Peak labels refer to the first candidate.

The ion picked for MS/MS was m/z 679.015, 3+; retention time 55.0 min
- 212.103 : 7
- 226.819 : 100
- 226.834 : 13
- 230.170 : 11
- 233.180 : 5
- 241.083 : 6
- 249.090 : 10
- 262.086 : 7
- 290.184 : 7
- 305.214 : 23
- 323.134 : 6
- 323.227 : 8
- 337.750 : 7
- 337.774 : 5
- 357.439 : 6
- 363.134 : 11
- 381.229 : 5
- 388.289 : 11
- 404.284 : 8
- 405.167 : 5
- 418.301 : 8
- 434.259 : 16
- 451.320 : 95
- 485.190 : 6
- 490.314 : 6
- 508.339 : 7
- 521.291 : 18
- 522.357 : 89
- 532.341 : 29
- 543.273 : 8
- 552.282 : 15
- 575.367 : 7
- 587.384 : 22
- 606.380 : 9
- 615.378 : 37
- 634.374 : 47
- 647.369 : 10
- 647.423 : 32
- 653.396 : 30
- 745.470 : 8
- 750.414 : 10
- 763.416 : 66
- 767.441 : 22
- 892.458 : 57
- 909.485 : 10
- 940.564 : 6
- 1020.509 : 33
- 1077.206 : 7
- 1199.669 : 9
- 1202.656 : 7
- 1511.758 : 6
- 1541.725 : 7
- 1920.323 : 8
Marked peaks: y1 at 451.32; y2 at 522.36; y3 at 653.40; y4 at 767.44; b1 at 434.26; b2 at 521.29; b3 at 634.37; b4 at 763.42; b5 at 892.46; b6 at 1020.51; y4-NH3 at 750.41; a3 at 606.38; int(TM(ox)) at 249.09; int(M(ox)N) at 262.09; int(TM(ox)N) at 363.13; whole tag at 305.21
Best candidate: (tmtpro)-ESLEEQTM(ox)NMAK(tmtpro) (confident, 99%)
Monoisotopic mass: 2034.0259 Da
Bond coverage: 10 of 11
Neutral mass: 2034.023 Da

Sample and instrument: Protein digestion was performed with trypsin. Mass spectrometer: Orbitrap Fusion Lumos.